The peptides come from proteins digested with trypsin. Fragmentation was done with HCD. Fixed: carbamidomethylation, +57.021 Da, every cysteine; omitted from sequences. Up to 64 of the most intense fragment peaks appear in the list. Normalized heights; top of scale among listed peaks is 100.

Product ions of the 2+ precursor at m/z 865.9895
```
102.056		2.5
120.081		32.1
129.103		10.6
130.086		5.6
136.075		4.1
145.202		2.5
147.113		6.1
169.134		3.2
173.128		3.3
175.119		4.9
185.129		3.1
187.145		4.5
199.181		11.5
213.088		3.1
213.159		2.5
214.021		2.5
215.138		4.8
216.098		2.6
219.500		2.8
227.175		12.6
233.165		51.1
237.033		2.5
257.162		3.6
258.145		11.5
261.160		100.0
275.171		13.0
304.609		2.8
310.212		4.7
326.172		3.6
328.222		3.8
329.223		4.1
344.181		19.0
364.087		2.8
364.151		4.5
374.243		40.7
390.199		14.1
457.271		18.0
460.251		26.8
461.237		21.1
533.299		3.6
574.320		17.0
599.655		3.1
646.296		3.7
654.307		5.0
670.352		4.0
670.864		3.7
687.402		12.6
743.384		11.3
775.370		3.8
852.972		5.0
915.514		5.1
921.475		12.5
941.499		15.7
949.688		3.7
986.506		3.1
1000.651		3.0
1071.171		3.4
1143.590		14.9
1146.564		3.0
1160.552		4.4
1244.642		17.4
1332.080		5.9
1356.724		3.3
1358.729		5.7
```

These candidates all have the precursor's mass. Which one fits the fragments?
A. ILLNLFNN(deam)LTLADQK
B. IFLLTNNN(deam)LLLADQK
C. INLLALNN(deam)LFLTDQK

IFLLTNNN(deam)LLLADQK (B).

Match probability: 0.90
Assignments: y1 147.113 | y2 275.171 | y3 390.199 | y4 461.237 | y5 574.320 | y6 687.402 | y8 915.514 | y10 1143.590 | y11 1244.642 | b2 261.160 | b3 374.243 | y1-H2O 129.103 | y1-NH3 130.086 | y2-H2O 257.162 | y2-NH3 258.145 | y12-NH3++ 670.864 | a2 233.165 | int(LA) 185.129 | int(LT-CO) 187.145 | int(LL-CO) 199.181 | int(LT) 215.138 | int(TN) 216.098 | int(LL) 227.175 | int(LLT-H2O) 310.212 | int(LLT) 328.222 | immonium F 120.081